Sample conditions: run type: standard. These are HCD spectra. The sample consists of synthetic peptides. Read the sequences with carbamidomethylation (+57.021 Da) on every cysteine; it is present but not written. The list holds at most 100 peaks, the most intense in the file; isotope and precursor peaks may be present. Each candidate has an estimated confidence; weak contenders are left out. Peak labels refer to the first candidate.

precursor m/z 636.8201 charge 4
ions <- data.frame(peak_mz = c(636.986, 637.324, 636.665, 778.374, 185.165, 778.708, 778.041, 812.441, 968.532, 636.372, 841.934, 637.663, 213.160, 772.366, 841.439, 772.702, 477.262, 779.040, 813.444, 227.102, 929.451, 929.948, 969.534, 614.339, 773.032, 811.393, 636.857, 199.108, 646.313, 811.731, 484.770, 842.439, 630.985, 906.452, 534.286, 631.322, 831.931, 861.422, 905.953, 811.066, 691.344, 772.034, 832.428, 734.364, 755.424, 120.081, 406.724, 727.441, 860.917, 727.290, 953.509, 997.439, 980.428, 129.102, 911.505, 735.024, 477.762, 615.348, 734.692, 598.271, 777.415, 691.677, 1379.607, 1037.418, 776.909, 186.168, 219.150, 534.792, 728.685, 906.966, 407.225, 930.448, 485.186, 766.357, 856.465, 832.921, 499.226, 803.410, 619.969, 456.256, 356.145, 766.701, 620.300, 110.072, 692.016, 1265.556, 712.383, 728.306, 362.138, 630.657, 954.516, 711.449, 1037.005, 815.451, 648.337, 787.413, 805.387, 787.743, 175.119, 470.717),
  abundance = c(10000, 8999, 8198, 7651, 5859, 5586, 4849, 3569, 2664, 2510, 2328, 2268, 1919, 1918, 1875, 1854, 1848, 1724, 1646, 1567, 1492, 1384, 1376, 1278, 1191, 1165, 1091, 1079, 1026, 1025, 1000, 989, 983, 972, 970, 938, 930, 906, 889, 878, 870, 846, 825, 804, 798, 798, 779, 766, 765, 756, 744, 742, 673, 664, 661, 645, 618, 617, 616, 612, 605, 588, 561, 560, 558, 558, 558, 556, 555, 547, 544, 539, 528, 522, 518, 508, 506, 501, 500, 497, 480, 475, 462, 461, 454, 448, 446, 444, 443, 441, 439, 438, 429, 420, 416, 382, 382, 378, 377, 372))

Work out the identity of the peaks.
110.07	imm H
120.08	imm F
129.10	y1-H2O
185.17	a2
186.17	a2 isotope
213.16	b2
362.14	int MET
477.26	y8(2+)
477.76	y8(2+) isotope
534.29	y9(2+)
534.79	y9(2+) isotope
614.34	y5
615.35	y5 isotope
619.97	y15(3+)
620.30	y15(3+) isotope
648.34	y11(2+)
691.34	y17(3+)
691.68	y17(3+) isotope
692.02	y17(3+) 2nd isotope
734.36	y18(3+)
734.69	y18(3+) isotope
735.02	y18(3+) 2nd isotope
778.04	y19(3+)
778.37	y19(3+) isotope
778.71	y19(3+) 2nd isotope
779.04	y19(3+) 3rd isotope
803.41	y13(2+)
811.07	y20(3+)
856.47	y7
860.92	y14(2+)
861.42	y14(2+) isotope
929.45	y15(2+)
929.95	y15(2+) isotope
930.45	y15(2+) 2nd isotope
953.51	y8
954.52	y8 isotope

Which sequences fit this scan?
* LVMETIHDYFIDNPEISSRHK (99%)

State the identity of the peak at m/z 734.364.
The signal at m/z 734.364 corresponds to y18(3+), namely the last 18 residues (ETIHDYFIDNPEISSRHK), charge 3+.